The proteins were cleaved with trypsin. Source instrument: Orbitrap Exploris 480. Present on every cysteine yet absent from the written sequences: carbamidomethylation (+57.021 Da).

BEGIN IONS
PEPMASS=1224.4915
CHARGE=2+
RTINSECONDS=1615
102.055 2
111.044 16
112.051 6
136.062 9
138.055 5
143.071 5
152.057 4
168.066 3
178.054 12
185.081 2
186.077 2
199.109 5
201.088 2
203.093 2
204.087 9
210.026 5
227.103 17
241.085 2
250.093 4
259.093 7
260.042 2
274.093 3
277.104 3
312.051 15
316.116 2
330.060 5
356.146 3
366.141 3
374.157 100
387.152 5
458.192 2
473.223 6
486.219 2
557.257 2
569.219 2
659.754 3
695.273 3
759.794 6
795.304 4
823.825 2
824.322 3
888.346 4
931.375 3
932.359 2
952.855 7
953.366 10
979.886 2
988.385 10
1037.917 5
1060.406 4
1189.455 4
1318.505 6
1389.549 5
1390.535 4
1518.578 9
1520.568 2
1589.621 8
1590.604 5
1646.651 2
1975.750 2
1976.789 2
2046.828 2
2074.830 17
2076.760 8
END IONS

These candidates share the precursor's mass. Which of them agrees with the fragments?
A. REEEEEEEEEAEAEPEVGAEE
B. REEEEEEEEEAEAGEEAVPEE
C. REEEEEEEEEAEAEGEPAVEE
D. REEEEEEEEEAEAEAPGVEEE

B fits best. Matched fragment ions of the b and y series: 13 for A, 22 for B, 15 for C and 13 for D.

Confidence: 99%
Fragment matches: 102.055 is immonium E, 199.109 is PE-28 internal, 201.088 is EA internal, 227.103 is PE internal, 259.093 is y2-18, 277.104 is y2, 316.116 is GEE internal, 356.146 is y3-18, 374.157 is y3, 387.152 is EAGE internal, 473.223 is y4, 659.754 is b10(2+), 695.273 is b11(2+), 759.794 is b12(2+), 795.304 is b13(2+), 823.825 is b14(2+), 824.322 is b14(2+) M+1, 888.346 is b15(2+), 931.375 is b7, 952.855 is b16(2+), 979.886 is b17-17(2+), 988.385 is b17(2+), 1037.917 is b18(2+), 1060.406 is b8, 1189.455 is b9, 1318.505 is b10, 1389.549 is b11, 1518.578 is b12, 1589.621 is b13, 1646.651 is b14, 1975.750 is b17, 2046.828 is a18, 2074.830 is b18